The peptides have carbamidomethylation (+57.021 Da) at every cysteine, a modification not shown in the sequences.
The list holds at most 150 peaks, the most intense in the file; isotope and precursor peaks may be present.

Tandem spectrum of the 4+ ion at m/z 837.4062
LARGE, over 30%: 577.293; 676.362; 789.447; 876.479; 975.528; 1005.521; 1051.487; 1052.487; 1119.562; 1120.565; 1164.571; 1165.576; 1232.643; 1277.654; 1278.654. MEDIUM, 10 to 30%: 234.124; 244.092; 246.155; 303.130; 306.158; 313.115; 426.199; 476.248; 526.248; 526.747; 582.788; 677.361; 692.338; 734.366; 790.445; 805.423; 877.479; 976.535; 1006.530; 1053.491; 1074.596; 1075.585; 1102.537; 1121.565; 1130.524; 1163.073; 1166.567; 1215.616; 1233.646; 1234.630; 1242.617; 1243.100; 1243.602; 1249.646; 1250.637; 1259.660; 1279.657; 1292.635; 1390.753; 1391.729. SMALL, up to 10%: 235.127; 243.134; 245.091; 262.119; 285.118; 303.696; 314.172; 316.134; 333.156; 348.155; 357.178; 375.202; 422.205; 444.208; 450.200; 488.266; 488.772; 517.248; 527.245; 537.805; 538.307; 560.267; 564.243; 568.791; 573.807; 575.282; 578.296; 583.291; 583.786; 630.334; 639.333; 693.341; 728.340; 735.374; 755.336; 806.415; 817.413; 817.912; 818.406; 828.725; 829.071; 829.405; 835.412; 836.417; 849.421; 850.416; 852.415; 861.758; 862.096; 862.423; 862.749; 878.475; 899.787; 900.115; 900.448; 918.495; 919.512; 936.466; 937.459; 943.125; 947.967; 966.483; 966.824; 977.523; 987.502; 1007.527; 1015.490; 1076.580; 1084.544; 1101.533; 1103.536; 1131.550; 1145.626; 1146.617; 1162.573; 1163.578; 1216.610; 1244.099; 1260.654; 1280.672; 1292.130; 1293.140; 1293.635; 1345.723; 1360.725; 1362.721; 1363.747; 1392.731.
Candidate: TSNFAELVCSN(+0.98)SFRGDSLTNAVGLLKEEMR, probability 0.90
PTMs: deamidation on N11
Molecular formula: C141H228N40O50S2
Calculated mass: 3345.5969 Da
Matched intensity: 25%
Backbone bonds with an ion: 17 of 29
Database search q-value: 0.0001
Source protein: Methylenetetrahydrofolate--tRNA-(uracil-5-)-methyltransferase TrmFO (trmFO, P05428)
Location: 45-74
Neutral mass: 3345.596 Da
Residues the ladder does not order: T1-N3, A5-E6, N11-L18, M29-R30
Assignments: 285.118 b3-H2O, 303.130 b3, 306.158 y2, 314.172 internal AEL, 333.156 internal NFA, 348.155 internal FAE, 422.205 a4, 450.200 b4, 488.266 y8(2+), 488.772 y8(2+) iso1, 537.805 y9(2+), 538.307 y9(2+) iso1, 564.243 y4, 630.334 y11(2+), 692.338 y5, 693.341 y5 iso1, 805.423 y6, 829.071 y22(3+), 829.405 y22(3+) iso1, 862.096 y23(3+), 862.423 y23(3+) iso1, 899.787 y24(3+), 900.115 y24(3+) iso1, 900.448 y24(3+) iso2, 918.495 y7, 966.483 y26(3+), 966.824 y26(3+) iso1, 975.528 y8, 976.535 y8 iso1, 1015.490 y27(3+), 1074.596 y9, 1119.562 y20(2+), 1145.626 y10, 1163.073 y21(2+), 1163.578 y21(2+) iso1, 1243.100 y22(2+), 1243.602 y22(2+) iso1, 1244.099 y22(2+) iso2, 1259.660 y11, 1260.654 y11 iso1, 1292.635 y23(2+), 1293.140 y23(2+) iso1, 1293.635 y23(2+) iso2, 1360.725 y12

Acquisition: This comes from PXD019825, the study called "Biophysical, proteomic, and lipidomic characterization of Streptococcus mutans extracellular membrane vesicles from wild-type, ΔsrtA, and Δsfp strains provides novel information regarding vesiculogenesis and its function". Organism: Streptococcus mutans serotype C. Sample conditions: material: cytoplasmic membrane; medium: Terleckyj defined medium; genotype: sfp deletion. Protease used: trypsin. The measurements were made on Q Exactive HF.